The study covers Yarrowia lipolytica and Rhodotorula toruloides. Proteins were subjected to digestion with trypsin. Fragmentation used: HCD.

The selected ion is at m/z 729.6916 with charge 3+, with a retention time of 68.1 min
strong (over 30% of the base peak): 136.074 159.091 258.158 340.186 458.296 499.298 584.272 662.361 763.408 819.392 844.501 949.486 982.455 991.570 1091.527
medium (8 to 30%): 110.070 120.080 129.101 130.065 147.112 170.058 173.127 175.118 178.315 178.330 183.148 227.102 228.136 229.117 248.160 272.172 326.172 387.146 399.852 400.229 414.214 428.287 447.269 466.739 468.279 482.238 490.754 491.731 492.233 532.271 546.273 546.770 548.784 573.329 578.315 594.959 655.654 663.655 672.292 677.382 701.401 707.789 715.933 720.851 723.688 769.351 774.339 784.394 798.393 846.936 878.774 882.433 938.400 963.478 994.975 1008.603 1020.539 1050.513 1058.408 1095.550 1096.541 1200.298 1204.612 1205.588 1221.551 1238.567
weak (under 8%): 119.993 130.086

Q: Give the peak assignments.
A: 175.118 is y1 +R; 272.172 is y2 +P; 400.229 is y3 +Q; 499.298 is y4 +V; 662.361 is y5 +Y; 763.408 is y6 +T; 949.486 is y7 +W; 414.214 is b3 +WVQ; 672.292 is b5 +EE; 769.351 is b6 +P; 882.433 is b7 +I; 1238.567 is b11; 466.739 is y7-NH3^2; 1221.551 is b11-NH3; 258.158 is a2; 723.688 is precursor-H2O^3; 340.186 is internal-EPI; 136.074 is imm Y; 159.091 is imm W

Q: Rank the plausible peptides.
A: WVQEEPINNGAWTYVQPR
Estimated probability: 99%

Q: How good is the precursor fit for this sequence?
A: The calculated m/z comes out at 729.6921, for an error of -0.7 ppm.

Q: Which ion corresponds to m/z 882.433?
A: m/z 882.433: b7, the first 7 residues (WVQEEPI), charge 1+.

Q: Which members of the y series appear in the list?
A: y1, y2, y3, y4, y5, y6 and y7.

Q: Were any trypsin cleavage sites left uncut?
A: No, none.